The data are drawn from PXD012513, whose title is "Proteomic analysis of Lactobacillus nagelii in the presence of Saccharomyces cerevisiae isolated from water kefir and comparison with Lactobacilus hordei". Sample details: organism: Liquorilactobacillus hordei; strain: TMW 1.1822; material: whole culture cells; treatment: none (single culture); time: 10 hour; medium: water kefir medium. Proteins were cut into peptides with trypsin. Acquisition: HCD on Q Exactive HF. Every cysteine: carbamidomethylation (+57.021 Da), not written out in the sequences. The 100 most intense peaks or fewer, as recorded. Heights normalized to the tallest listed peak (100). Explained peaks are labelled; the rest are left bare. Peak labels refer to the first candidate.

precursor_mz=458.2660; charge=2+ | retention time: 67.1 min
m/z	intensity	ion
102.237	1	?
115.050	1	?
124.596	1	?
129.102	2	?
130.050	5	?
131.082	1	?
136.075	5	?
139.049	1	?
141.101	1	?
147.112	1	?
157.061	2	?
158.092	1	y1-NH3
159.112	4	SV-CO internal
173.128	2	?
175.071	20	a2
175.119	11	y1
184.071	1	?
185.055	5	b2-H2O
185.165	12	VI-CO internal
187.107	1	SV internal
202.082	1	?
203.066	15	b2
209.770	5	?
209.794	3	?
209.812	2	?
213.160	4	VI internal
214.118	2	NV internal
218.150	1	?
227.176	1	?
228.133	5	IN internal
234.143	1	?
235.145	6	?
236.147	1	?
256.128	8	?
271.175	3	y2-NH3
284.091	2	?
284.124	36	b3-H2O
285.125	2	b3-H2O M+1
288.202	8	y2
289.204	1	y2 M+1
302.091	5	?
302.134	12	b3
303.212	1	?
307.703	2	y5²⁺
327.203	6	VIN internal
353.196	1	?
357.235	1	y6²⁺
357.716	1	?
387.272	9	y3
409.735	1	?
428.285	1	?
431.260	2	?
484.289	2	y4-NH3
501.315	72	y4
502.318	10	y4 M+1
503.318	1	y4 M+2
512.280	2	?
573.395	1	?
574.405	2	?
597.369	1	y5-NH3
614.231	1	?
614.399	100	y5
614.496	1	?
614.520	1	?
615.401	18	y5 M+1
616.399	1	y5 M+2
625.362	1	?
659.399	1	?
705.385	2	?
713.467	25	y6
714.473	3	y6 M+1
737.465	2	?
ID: DSVINVIR - 0.98
Formula: C39H70N12O13; Calculated monoisotopic mass: 914.5185 Da; Error: -1.2 ppm; Backbone bonds with an ion: 6 of 7; Measured neutral mass: 914.517 Da; Stretches of unproven order: D1-S2